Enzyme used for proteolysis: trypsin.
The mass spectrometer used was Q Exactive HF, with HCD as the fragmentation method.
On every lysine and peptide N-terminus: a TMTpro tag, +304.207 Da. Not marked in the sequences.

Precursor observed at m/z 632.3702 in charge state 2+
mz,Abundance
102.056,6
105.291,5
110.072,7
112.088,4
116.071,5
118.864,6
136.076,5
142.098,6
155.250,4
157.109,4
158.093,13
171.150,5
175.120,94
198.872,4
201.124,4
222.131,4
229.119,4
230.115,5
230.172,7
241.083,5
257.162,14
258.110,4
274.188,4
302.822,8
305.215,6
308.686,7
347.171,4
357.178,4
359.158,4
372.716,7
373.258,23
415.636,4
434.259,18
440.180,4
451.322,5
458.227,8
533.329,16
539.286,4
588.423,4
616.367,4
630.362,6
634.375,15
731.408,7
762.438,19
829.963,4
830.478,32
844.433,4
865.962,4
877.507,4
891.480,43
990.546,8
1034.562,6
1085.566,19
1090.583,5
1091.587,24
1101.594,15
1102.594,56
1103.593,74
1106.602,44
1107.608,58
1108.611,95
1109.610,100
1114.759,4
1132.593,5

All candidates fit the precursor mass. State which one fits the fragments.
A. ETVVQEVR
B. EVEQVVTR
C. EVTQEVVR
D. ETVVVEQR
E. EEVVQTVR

It is C, EVTQEVVR.

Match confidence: almost certain
Fragment ions: 175.120 -> y1 | 274.188 -> y2 | 373.258 -> y3 | 630.362 -> y5 | 731.408 -> y6 | 830.478 -> y7 | 434.259 -> b1 | 533.329 -> b2 | 634.375 -> b3 | 762.438 -> b4 | 891.480 -> b5 | 990.546 -> b6 | 157.109 -> y1-H2O | 158.093 -> y1-NH3 | 257.162 -> y2-NH3 | 616.367 -> b3-H2O | 357.178 -> internal QEV | 359.158 -> internal TQE | 458.227 -> internal VTQE | 102.056 -> imm(E) | 112.088 -> imm(R-NH3) | 305.215 -> whole tag